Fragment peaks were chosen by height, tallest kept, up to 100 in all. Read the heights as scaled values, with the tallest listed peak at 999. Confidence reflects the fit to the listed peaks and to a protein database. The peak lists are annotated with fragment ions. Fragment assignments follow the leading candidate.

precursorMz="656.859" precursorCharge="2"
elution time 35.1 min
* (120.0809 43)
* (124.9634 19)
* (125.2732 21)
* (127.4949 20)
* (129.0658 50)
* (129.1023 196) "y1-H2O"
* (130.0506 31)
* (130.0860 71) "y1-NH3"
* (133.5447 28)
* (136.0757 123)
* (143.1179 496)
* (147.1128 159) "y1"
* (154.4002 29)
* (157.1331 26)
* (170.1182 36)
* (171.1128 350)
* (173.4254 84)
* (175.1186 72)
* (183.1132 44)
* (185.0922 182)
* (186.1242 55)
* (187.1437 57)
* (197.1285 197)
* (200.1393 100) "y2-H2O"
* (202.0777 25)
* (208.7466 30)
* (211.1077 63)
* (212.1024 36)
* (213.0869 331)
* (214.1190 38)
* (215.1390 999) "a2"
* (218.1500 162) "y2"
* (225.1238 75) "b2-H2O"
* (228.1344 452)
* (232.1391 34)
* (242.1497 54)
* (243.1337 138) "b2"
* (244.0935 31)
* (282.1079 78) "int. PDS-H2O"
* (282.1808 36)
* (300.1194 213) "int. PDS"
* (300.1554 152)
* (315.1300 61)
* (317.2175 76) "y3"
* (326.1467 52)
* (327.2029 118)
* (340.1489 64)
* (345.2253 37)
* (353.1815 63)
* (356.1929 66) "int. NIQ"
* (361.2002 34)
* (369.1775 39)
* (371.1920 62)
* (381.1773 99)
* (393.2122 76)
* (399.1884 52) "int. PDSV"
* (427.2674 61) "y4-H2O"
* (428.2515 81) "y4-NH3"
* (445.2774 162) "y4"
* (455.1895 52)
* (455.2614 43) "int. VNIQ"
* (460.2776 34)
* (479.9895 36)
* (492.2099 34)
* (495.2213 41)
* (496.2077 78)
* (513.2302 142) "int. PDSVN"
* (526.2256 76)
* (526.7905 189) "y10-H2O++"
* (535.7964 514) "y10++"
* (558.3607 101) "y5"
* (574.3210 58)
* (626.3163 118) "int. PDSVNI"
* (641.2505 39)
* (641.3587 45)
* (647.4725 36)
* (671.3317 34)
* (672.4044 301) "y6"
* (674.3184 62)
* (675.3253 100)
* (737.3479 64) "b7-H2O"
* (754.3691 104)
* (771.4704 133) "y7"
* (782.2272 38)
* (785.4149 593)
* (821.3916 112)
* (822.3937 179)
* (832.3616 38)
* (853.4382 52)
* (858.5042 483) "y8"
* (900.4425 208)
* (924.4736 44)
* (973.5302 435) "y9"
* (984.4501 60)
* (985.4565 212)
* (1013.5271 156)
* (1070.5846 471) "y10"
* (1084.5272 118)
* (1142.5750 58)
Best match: EIPDSVNIQVAK [very strong]
Mods: none
Monoisotopic mass: 1311.7034 Da
Share of listed intensity explained: 46%
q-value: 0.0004
Protein: Ribokinase (BVRB_4g095330, A0A0J8BB86)
Position in protein: 211-222
Stretches of unproven order: E1-I2
Probably mixed in: INVYFNEAAGGR, charge 2, m/z 655.83; its peaks: y1 175.12, b2 228.13, y2 232.14, b3 327.20, y7 674.32, y8 821.39, y9 984.45

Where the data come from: The proteins had been digested by trypsin. Spectra from Orbitrap Fusion, fragmentation method HCD.